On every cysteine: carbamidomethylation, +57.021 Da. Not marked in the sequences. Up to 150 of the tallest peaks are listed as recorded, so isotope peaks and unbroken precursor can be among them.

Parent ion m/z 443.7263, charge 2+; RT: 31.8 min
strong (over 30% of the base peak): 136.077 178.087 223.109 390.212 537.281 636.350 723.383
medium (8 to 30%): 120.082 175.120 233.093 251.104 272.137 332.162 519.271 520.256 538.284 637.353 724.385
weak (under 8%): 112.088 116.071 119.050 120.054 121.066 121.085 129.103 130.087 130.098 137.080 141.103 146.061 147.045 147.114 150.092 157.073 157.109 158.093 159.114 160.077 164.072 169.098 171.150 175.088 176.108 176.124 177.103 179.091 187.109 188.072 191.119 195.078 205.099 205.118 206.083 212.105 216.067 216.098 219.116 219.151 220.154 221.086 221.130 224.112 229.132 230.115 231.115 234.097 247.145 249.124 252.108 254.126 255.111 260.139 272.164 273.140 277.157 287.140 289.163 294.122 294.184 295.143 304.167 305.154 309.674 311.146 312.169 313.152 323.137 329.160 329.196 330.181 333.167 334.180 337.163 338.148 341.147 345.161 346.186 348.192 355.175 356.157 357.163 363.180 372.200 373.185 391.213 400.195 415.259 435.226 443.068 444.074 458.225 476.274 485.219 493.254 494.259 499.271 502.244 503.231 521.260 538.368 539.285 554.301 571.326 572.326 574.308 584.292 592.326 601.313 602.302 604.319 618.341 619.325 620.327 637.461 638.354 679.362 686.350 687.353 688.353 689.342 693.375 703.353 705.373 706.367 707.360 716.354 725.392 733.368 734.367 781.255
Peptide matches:
1. YSVFTNR [99%]
Modifications: none | Calculated monoisotopic mass: 885.4345 Da | Mass error: +4.0 ppm | Bonds covered: 6 of 6
What each peak is:
* 112.088 = Imm-R-NH3
* 120.082 = Imm-F
* 121.085 = Imm-F iso1
* 136.077 = Imm-Y
* 137.080 = Imm-Y iso1
* 157.109 = y1-H2O
* 158.093 = y1-NH3
* 159.114 = int(SV-CO)
* 169.098 = int(SV-H2O)
* 175.120 = y1
* 176.124 = y1 iso1
* 187.109 = int(SV)
* 216.098 = int(TN)
* 219.151 = int(VF-CO)
* 220.154 = int(VF-CO) iso1
* 221.130 = int(FT-CO)
* 223.109 = a2
* 224.112 = a2 iso1
* 231.115 = int(FT-H2O)
* 233.093 = b2-H2O
* 234.097 = b2-H2O iso1
* 247.145 = int(VF)
* 249.124 = int(FT)
* 251.104 = b2
* 252.108 = b2 iso1
* 260.139 = y4-H2O++
* 272.137 = y2-NH3
* 273.140 = y2-NH3 iso1
* 289.163 = y2
* 309.674 = y5-H2O++
* 330.181 = int(VFT-H2O)
* 332.162 = b3-H2O
* 333.167 = b3-H2O iso1
* 334.180 = int(SVF)
* 348.192 = int(VFT)
* 372.200 = y3-H2O
* 373.185 = y3-NH3
* 390.212 = y3
* 391.213 = y3 iso1
* 435.226 = int(SVFT)
* 519.271 = y4-H2O
* 520.256 = y4-NH3
* 521.260 = y4-NH3 iso1
* 537.281 = y4
* 538.284 = y4 iso1
* 539.285 = y4 iso2
* 618.341 = y5-H2O
* 619.325 = y5-NH3
* 620.327 = y5-NH3 iso1
* 636.350 = y5
* 637.353 = y5 iso1
* 638.354 = y5 iso2
* 705.373 = y6-H2O
* 723.383 = y6
* 724.385 = y6 iso1
* 725.392 = y6 iso2

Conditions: Sampled organism(s): Homo sapiens. Peptides were fragmented with HCD.